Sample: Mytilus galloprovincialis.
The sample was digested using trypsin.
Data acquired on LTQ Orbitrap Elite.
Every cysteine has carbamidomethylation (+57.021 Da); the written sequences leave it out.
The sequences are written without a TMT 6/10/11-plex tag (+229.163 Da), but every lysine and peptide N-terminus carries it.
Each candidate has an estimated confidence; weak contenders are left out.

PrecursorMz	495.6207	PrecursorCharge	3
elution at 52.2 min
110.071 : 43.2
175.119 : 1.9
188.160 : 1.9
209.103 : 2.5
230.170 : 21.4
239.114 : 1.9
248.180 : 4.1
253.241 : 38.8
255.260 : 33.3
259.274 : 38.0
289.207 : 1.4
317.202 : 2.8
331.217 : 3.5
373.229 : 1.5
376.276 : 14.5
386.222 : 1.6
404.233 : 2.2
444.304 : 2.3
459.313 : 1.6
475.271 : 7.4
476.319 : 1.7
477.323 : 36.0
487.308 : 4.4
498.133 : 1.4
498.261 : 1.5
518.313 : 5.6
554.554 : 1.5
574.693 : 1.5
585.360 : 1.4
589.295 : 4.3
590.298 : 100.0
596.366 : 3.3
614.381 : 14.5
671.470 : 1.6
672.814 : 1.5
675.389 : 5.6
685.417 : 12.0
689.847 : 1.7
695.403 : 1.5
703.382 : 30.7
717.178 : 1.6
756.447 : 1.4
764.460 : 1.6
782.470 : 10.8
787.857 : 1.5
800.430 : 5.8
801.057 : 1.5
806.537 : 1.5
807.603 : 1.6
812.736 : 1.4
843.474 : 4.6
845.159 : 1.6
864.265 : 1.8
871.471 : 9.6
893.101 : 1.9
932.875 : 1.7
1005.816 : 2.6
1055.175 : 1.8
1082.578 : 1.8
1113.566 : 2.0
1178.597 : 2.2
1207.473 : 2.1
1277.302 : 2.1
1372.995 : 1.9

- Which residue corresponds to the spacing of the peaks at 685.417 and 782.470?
  Observed difference: 97.053. Matching residue: proline (P). Residue mass: 97.053.

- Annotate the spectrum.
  [(376.276, "y1"), (477.323, "y2"), (614.381, "y3"), (685.417, "y4"), (782.470, "y5"), (317.202, "b1"), (404.233, "b2"), (475.271, "b3"), (590.298, "b4"), (703.382, "b5"), (800.430, "b6"), (871.471, "b7"), (459.313, "y2-H2O"), (596.366, "y3-H2O"), (764.460, "y5-H2O"), (386.222, "b2-H2O"), (289.207, "a1"), (675.389, "a5"), (843.474, "a7"), (209.103, "int AH"), (239.114, "int HT"), (110.071, "immonium H"), (230.170, "intact tag")]

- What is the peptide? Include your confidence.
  {"SSADLPAHTK": "99%"}

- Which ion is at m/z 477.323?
  Identity of m/z 477.323: y2 - the last 2 residues (TK), charge 1+.

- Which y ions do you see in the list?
  y1, y2, y3, y4 and y5.

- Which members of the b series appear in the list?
  b1, b2, b3, b4, b5, b6 and b7.

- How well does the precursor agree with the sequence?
  Against the calculated m/z of 495.6206, the error is +0.2 ppm.